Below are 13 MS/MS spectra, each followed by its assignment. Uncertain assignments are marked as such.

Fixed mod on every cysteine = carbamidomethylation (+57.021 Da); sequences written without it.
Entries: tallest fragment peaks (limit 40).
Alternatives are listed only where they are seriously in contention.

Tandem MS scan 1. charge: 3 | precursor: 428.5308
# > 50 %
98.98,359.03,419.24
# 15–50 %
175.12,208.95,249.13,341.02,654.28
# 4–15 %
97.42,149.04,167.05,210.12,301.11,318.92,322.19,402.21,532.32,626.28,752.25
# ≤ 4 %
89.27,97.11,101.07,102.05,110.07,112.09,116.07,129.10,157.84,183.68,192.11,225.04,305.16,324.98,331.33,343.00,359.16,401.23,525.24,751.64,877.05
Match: RSDS[Phospho]PEIPFR
Certainty: 98%
Modifications: phosphorylation on S4; Matched intensity: 32%; Observed mass: 1282.571 Da
Identified fragments: 175.12 = y1; 322.19 = y2; 419.24 = y3; 210.12 = y3^2; 532.32 = y4; 359.16 = b3; 752.25 = b6; 305.16 = y2-NH3; 401.23 = y3-H2O; 402.21 = y3-NH3; 525.24 = b5-H3PO4; 654.28 = b6-H3PO4; 102.05 = immonium E; 112.09 = immonium R-NH3

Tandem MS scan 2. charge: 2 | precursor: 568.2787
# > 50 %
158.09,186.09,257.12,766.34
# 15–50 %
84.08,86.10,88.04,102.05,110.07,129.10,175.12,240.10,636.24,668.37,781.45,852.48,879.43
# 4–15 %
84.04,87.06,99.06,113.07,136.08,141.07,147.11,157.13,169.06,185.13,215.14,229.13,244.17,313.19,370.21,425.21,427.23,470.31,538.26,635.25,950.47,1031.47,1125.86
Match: NAAIIQNS[Phospho]PK
Certainty: 99%
Modifications: phosphorylation on S8; Matched intensity: 82%; Observed mass: 1134.543 Da
Identified fragments: 147.11 = y1; 244.17 = y2; 766.34 = y6; 879.43 = y7; 950.47 = y8; 186.09 = b2; 257.12 = b3; 370.21 = b4; 129.10 = y1-H2O; 313.19 = y3-H3PO4; 427.23 = y4-H3PO4; 635.25 = y5-H2O; 636.24 = y5-NH3; 668.37 = y6-H3PO4; 781.45 = y7-H3PO4; 852.48 = y8-H3PO4; 169.06 = b2-NH3; 240.10 = b3-NH3; 87.06 = a1; 158.09 = a2; 229.13 = a3; 157.13 = internal AI-CO; 185.13 = internal AI; 84.04 = immonium Q-NH3; 84.08 = immonium K-NH3; 86.10 = immonium L/I

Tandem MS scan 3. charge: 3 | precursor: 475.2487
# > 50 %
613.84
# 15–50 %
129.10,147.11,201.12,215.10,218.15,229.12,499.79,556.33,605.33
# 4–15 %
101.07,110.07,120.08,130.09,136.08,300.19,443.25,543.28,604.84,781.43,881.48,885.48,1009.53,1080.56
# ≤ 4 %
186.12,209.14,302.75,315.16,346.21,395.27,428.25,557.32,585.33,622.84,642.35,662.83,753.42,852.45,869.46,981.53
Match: VDLLSRVS[Phospho]QQAK
Certainty: 85%
Competing matches: VDLLS[Phospho]RVSQQAK (15%)
These differ only in where the modification sits.
Modifications: phosphorylation on S8; Matched intensity: 75%; Observed mass: 1422.724 Da
Identified fragments, assuming the first: 147.11 = y1; 218.15 = y2; 346.21 = y3; 662.83 = y11^2; 215.10 = b2; 129.10 = y1-H2O; 130.09 = y1-NH3; 201.12 = y2-NH3; 543.28 = y5-H3PO4; 642.35 = y6-H3PO4; 885.48 = y8-H3PO4; 443.25 = y8-H3PO4^2; 499.79 = y9-H3PO4^2; 556.33 = y10-H3PO4^2; 613.84 = y11-H3PO4^2; 300.19 = a3; 229.12 = internal DL; 101.07 = immonium Q

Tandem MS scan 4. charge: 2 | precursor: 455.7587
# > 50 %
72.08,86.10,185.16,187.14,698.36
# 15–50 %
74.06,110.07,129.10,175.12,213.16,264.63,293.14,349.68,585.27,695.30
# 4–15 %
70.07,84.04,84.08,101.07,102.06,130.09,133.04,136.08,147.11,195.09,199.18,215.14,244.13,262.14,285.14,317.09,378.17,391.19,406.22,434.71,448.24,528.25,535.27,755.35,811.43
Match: VLIT[Phospho]KTR
Certainty: 60%
Competing matches: VLITKT[Phospho]R (35%)
These differ only in where the modification sits.
Observed mass: 909.503 Da
Identified fragments, assuming the first: 175.12 = y1; 585.27 = y4; 293.14 = y4^2; 698.36 = y5; 349.68 = y5^2; 811.43 = y6; 406.22 = y6^2; 213.16 = b2; 185.16 = a2; 72.08 = immonium V; 74.06 = immonium T; 84.08 = immonium K-NH3; 86.10 = immonium L/I

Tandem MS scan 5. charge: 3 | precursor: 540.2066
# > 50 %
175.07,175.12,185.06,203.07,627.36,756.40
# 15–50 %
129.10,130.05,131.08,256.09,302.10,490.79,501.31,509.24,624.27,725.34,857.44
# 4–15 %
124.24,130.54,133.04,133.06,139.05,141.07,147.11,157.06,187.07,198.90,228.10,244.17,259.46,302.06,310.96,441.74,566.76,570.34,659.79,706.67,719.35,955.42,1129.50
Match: DSADDCTEGS[Phospho]PTKR
Certainty: 99%
Modifications: phosphorylation on S10; Matched intensity: 73%; Observed mass: 1617.598 Da
Identified fragments: 175.12 = y1; 501.31 = y4; 725.34 = y6; 955.42 = y8; 203.07 = b2; 570.34 = y5-H3PO4; 627.36 = y6-H3PO4; 756.40 = y7-H3PO4; 857.44 = y8-H3PO4; 509.24 = y9-H3PO4^2; 566.76 = y10-H3PO4^2; 624.27 = y11-H3PO4^2; 659.79 = y12-H3PO4^2; 185.06 = b2-H2O; 256.09 = b3-H2O; 175.07 = a2; 187.07 = internal AD; 302.10 = internal ADD; 133.04 = immonium C(cam)

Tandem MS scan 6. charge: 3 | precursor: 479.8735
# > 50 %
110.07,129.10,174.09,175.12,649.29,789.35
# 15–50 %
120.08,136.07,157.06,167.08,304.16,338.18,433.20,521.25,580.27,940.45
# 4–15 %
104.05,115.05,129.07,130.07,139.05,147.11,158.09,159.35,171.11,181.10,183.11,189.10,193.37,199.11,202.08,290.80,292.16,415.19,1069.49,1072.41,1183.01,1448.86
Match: NSPTYKS[Phospho]FEER
Certainty: 98%
Modifications: phosphorylation on S7; Matched intensity: 48%; Observed mass: 1436.599 Da
Identified fragments: 175.12 = y1; 304.16 = y2; 433.20 = y3; 580.27 = y4; 202.08 = b2; 158.09 = y1-NH3; 415.19 = y3-H2O; 649.29 = y5-H3PO4; 940.45 = y7-H3PO4; 521.25 = y8-H3PO4^2; 174.09 = a2; 171.11 = internal PT-CO; 181.10 = internal PT-H2O; 199.11 = internal PT; 292.16 = internal YK; 120.08 = immonium F; 136.07 = immonium Y

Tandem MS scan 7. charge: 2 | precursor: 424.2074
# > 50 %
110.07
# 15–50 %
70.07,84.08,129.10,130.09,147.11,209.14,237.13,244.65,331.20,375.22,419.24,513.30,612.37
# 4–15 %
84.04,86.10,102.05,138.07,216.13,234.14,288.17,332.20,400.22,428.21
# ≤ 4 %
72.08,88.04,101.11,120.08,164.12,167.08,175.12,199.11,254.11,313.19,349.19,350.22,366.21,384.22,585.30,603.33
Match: HVLS[Phospho]PSK
Certainty: 99%
Modifications: phosphorylation on S4; Matched intensity: 86%; Observed mass: 846.400 Da
Identified fragments: 147.11 = y1; 234.14 = y2; 331.20 = y3; 237.13 = b2; 350.22 = b3; 129.10 = y1-H2O; 130.09 = y1-NH3; 216.13 = y2-H2O; 313.19 = y3-H2O; 400.22 = y4-H3PO4; 513.30 = y5-H3PO4; 612.37 = y6-H3PO4; 332.20 = b3-H2O; 419.24 = b4-H3PO4; 603.33 = b6-H3PO4; 209.14 = a2; 375.22 = parent-H3PO4^2; 70.07 = immonium P; 72.08 = immonium V; 84.08 = immonium K-NH3; 86.10 = immonium L/I; 101.11 = immonium K; 110.07 = immonium H

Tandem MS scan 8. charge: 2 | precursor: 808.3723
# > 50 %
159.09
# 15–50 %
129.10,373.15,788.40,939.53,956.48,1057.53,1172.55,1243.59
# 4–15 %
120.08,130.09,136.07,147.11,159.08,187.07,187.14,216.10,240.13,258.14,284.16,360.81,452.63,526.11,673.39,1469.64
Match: none found
Observed mass: 1614.730 Da

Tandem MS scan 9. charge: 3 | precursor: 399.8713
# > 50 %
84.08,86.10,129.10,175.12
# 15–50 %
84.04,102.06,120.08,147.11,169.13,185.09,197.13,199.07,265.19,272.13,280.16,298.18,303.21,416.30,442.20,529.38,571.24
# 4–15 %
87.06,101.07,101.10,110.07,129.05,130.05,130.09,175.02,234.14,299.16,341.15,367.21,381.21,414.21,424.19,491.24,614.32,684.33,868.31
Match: RDS[Phospho]TELIKR
Certainty: 70%
Competing matches: RDST[Phospho]ELIKR (30%)
These differ only in where the modification sits.
Observed mass: 1196.592 Da
Identified fragments, assuming the first: 175.12 = y1; 303.21 = y2; 416.30 = y3; 529.38 = y4; 265.19 = y4^2; 272.13 = b2; 341.15 = b3-H3PO4; 442.20 = b4-H3PO4; 571.24 = b5-H3PO4; 684.33 = b6-H3PO4; 367.21 = parent-H3PO4^3; 84.04 = immonium E-H2O; 84.08 = immonium K-NH3; 86.10 = immonium L/I; 102.06 = immonium E

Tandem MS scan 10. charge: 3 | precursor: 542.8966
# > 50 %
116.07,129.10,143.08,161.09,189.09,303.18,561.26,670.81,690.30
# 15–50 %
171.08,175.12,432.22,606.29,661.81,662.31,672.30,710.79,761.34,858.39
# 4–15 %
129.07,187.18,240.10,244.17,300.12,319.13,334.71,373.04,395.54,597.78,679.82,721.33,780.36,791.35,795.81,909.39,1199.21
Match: STEQRS[Phospho]PAEEEQR
Certainty: 99%
Modifications: phosphorylation on S6; Matched intensity: 66%; Observed mass: 1625.668 Da
Identified fragments: 175.12 = y1; 303.18 = y2; 432.22 = y3; 561.26 = y4; 690.30 = y5; 761.34 = y6; 858.39 = y7; 189.09 = b2; 672.30 = y5-H2O; 606.29 = y10-H3PO4^2; 670.81 = y11-H3PO4^2; 710.79 = y11-H2O^2; 721.33 = y12-H3PO4^2; 171.08 = b2-H2O; 300.12 = b3-H2O; 161.09 = a2

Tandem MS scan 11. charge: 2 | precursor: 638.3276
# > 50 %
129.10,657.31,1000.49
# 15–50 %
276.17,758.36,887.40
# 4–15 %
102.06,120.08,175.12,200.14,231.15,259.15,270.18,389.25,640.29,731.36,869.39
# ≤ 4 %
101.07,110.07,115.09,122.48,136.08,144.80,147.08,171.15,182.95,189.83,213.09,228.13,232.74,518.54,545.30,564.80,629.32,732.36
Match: unidentified
Observed mass: 1274.641 Da

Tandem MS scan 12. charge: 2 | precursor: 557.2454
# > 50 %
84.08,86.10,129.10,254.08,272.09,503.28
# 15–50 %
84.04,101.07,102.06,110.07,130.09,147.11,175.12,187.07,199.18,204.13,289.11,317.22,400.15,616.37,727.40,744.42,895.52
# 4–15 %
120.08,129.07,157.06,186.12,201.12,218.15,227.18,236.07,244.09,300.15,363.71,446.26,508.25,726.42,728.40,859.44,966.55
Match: SS[Phospho]DQLGELGK
Certainty: 55%
Competing matches: S[Phospho]SDQLGELGK (40%)
These differ only in where the modification sits.
Observed mass: 1112.476 Da
Identified fragments, assuming the first: 147.11 = y1; 204.13 = y2; 317.22 = y3; 446.26 = y4; 503.28 = y5; 616.37 = y6; 744.42 = y7; 859.44 = y8; 129.10 = y1-H2O; 130.09 = y1-NH3; 186.12 = y2-H2O; 726.42 = y7-H2O; 727.40 = y7-NH3; 363.71 = y7-H2O^2; 157.06 = b2-H3PO4; 272.09 = b3-H3PO4; 400.15 = b4-H3PO4; 508.25 = parent-H3PO4^2; 187.07 = internal GE; 244.09 = internal DQ; 300.15 = internal LGE; 84.04 = immonium E-H2O; 84.08 = immonium K-NH3; 86.10 = immonium L/I; 101.07 = immonium Q; 102.06 = immonium E; 728.40 = y7-NH3 iso1

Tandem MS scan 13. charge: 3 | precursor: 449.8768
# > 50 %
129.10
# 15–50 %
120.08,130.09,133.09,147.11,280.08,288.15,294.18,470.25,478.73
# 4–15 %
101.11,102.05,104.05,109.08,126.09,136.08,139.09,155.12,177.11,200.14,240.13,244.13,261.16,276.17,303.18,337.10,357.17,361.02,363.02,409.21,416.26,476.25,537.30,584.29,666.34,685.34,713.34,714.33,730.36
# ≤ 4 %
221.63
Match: RMS[Phospho]LNEKDFK
Certainty: 99%
Modifications: phosphorylation on S3; Matched intensity: 72%; Observed mass: 1346.609 Da
Identified fragments: 147.11 = y1; 294.18 = y2; 409.21 = y3; 537.30 = y4; 666.34 = y5; 288.15 = b2; 129.10 = y1-H2O; 130.09 = y1-NH3; 276.17 = y2-H2O; 357.17 = b3-H3PO4; 470.25 = b4-H3PO4; 584.29 = b5-H3PO4; 713.34 = b6-H3PO4; 478.73 = b8-H3PO4^2; 244.13 = internal KD; 101.11 = immonium K; 102.05 = immonium E; 104.05 = immonium M; 120.08 = immonium F; 714.33 = b6-H3PO4 iso1

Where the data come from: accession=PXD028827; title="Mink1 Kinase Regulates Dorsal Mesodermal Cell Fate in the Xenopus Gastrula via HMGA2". The sample was prepared from Xenopus tropicalis. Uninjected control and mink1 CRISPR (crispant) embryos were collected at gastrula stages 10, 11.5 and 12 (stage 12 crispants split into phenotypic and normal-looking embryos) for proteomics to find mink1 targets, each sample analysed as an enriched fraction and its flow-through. The instrument was LTQ Orbitrap Elite.